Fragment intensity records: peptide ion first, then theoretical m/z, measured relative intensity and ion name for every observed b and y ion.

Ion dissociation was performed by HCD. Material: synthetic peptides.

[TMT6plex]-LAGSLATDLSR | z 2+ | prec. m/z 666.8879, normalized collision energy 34
#1 (175.1190, 31) = y(1)
#2 (262.1510, 6) = y(2)
#3 (343.2543, 44) = b(1)
#4 (375.2350, 100) = y(3)
#5 (414.2914, 25) = b(2)
#6 (471.3128, 7) = b(3)
#7 (490.2620, 3) = y(4)
#8 (558.3448, 13) = b(4)
#9 (591.3097, 3) = y(5)
#10 (662.3468, 6) = y(6)
#11 (671.4290, 21) = b(5)
#12 (742.4661, 14) = b(6)
#13 (775.4308, 4) = y(7)
#14 (843.5137, 6) = b(7)
#15 (862.4629, 3) = y(8)
#16 (919.4843, 16) = y(9)
#17 (958.5406, 53) = b(8)
#18 (990.5214, 32) = y(10)
#19 (1071.6248, 6) = b(9)
#20 (1158.6567, 7) = b(10)

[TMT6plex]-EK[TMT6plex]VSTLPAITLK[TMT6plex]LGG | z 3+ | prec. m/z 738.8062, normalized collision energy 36
#1 (246.1448, 1) = y(3)
#2 (358.7390, 5) = b(2)^2
#3 (408.2732, 8) = b(3)^2
#4 (409.2709, 2) = y(6)^2
#5 (451.7892, 21) = b(4)^2
#6 (502.3130, 77) = b(5)^2
#7 (549.8578, 18) = y(9)^2
#8 (558.8551, 100) = b(6)^2
#9 (603.4027, 24) = y(4)
#10 (607.3815, 11) = b(7)^2
#11 (642.9000, 52) = b(8)^2
#12 (699.4421, 16) = b(9)^2
#13 (700.4398, 3) = y(12)^2
#14 (716.4707, 19) = b(2)
#15 (749.9739, 11) = y(13)^2
#16 (806.5079, 1) = b(11)^2
#17 (815.5391, 4) = b(3)
#18 (817.5345, 35) = y(6)
#19 (902.5712, 3) = b(4)
#20 (928.6029, 1) = y(14)^2
#21 (930.6185, 13) = y(7)
#22 (1001.6556, 9) = y(8)
#23 (1003.6188, 12) = b(5)
#24 (1098.7084, 39) = y(9)
#25 (1116.7029, 14) = b(6)
#26 (1211.7925, 2) = y(10)
#27 (1284.7927, 3) = b(8)
#28 (1397.8768, 1) = b(9)
#29 (1399.8722, 1) = y(12)

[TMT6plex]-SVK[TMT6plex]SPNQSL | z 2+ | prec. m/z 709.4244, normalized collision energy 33
#1 (132.1019, 2) = y(1)
#2 (219.1339, 2) = y(2)
#3 (317.2022, 16) = b(1)
#4 (347.1925, 3) = y(3)
#5 (416.2707, 14) = b(2)
#6 (430.7839, 22) = b(4)^2
#7 (479.3103, 2) = b(5)^2
#8 (536.3318, 38) = b(6)^2
#9 (558.2882, 11) = y(5)
#10 (600.3611, 100) = b(7)^2
#11 (643.8771, 74) = b(8)^2
#12 (645.3203, 7) = y(6)
#13 (773.5286, 13) = b(3)
#14 (860.5605, 11) = b(4)
#15 (1002.5781, 9) = y(7)
#16 (1071.6562, 5) = b(6)
#17 (1101.6465, 5) = y(8)

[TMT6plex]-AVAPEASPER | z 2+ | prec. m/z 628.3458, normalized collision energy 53
#1 (175.1190, 65) = y(1)
#2 (301.2073, 100) = b(1)
#3 (304.1616, 3) = y(2)
#4 (400.2757, 60) = b(2)
#5 (401.2143, 13) = y(3)
#6 (471.3128, 59) = b(3)
#7 (488.2463, 5) = y(4)
#8 (559.2834, 12) = y(5)
#9 (568.3656, 2) = b(4)
#10 (688.3260, 1) = y(6)
#11 (697.4082, 14) = b(5)
#12 (768.4453, 1) = b(6)
#13 (785.3788, 3) = y(7)
#14 (856.4159, 1) = y(8)

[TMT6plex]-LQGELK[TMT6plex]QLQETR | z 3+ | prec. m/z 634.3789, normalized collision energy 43
#1 (175.1190, 63) = y(1)
#2 (276.1666, 100) = y(2)
#3 (343.2543, 41) = b(1)
#4 (405.2092, 7) = y(3)
#5 (471.3128, 20) = b(2)
#6 (528.3343, 14) = b(3)
#7 (533.2678, 9) = y(4)
#8 (564.3631, 24) = b(6)^2
#9 (622.8798, 5) = y(8)^2
#10 (628.3923, 23) = b(7)^2
#11 (646.3519, 8) = y(5)
#12 (657.3769, 35) = b(4)
#13 (684.9344, 8) = b(8)^2
#14 (687.4011, 2) = y(9)^2
#15 (715.9119, 3) = y(10)^2
#16 (748.9637, 6) = b(9)^2
#17 (770.4610, 10) = b(5)
#18 (774.4105, 7) = y(6)
#19 (779.9412, 3) = y(11)^2
#20 (864.0088, 2) = b(11)^2
#21 (1244.7524, 2) = y(8)

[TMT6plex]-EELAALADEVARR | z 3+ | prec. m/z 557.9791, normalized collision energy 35
#1 (175.1190, 6) = y(1)
#2 (201.6322, 12) = y(3)^2
#3 (251.1664, 40) = y(4)^2
#4 (315.6877, 78) = y(5)^2
#5 (331.2201, 4) = y(2)
#6 (359.2128, 4) = b(1)
#7 (373.2012, 5) = y(6)^2
#8 (408.7198, 5) = y(7)^2
#9 (465.2618, 5) = y(8)^2
#10 (488.2554, 26) = b(2)
#11 (500.7803, 4) = y(9)^2
#12 (536.2989, 4) = y(10)^2
#13 (592.8409, 10) = y(11)^2
#14 (601.3395, 33) = b(3)
#15 (630.3682, 7) = y(5)
#16 (657.3622, 16) = y(12)^2
#17 (672.3766, 65) = b(4)
#18 (743.4137, 100) = b(5)
#19 (745.3951, 11) = y(6)
#20 (816.4323, 5) = y(7)
#21 (856.4977, 13) = b(6)
#22 (927.5349, 6) = b(7)
#23 (1042.5618, 20) = b(8)
#24 (1171.6044, 5) = b(9)

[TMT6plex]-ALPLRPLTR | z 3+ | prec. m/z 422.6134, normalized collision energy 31
#1 (175.1190, 33) = y(1)
#2 (243.6554, 18) = y(4)^2
#3 (276.1666, 7) = y(2)
#4 (301.2073, 17) = b(1)
#5 (321.7059, 4) = y(5)^2
#6 (389.2507, 7) = y(3)
#7 (390.7683, 41) = b(5)^2
#8 (414.2914, 100) = b(2)
#9 (426.7743, 12) = y(7)^2
#10 (439.2947, 4) = b(6)^2
#11 (483.3164, 11) = y(8)^2
#12 (486.3035, 94) = y(4)
#13 (495.8367, 16) = b(7)^2
#14 (511.3441, 3) = b(3)
#15 (546.3605, 20) = b(8)^2
#16 (624.4282, 17) = b(4)

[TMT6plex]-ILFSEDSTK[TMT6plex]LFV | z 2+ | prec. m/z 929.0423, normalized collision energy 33
#1 (343.2543, 100) = b(1)
#2 (456.3383, 53) = b(2)
#3 (603.4067, 31) = b(3)
#4 (690.4388, 12) = b(4)
#5 (735.4966, 11) = y(4)
#6 (740.4266, 59) = b(9)^2
#7 (796.9686, 78) = b(10)^2
#8 (819.4814, 12) = b(5)
#9 (836.5443, 6) = y(5)
#10 (870.5028, 66) = b(11)^2
#11 (923.5764, 33) = y(6)
#12 (934.5083, 32) = b(6)
#13 (1021.5403, 6) = b(7)
#14 (1038.6033, 12) = y(7)
#15 (1122.5880, 6) = b(8)
#16 (1167.6459, 8) = y(8)
#17 (1254.6779, 19) = y(9)
#18 (1401.7463, 24) = y(10)
#19 (1514.8303, 21) = y(11)

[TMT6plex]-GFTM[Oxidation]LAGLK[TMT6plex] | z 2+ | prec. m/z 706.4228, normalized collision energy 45
#1 (287.1917, 87) = b(1)
#2 (376.2757, 100) = y(1)
#3 (434.2601, 71) = b(2)
#4 (489.3598, 27) = y(2)
#5 (535.3077, 84) = b(3)
#6 (546.3813, 73) = y(3)
#7 (617.4184, 61) = y(4)
#8 (682.3431, 10) = b(4)
#9 (730.5024, 21) = y(5)
#10 (795.4272, 3) = b(5)
#11 (866.4644, 2) = b(6)
#12 (923.4858, 2) = b(7)
#13 (1036.5698, 2) = b(8)

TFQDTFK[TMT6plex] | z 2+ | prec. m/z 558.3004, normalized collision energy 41
#1 (249.1234, 14) = b(2)
#2 (376.2757, 100) = y(1)
#3 (377.1819, 2) = b(3)
#4 (492.2089, 1) = b(4)
#5 (523.3442, 55) = y(2)
#6 (624.3918, 44) = y(3)
#7 (739.4188, 29) = y(4)
#8 (867.4774, 8) = y(5)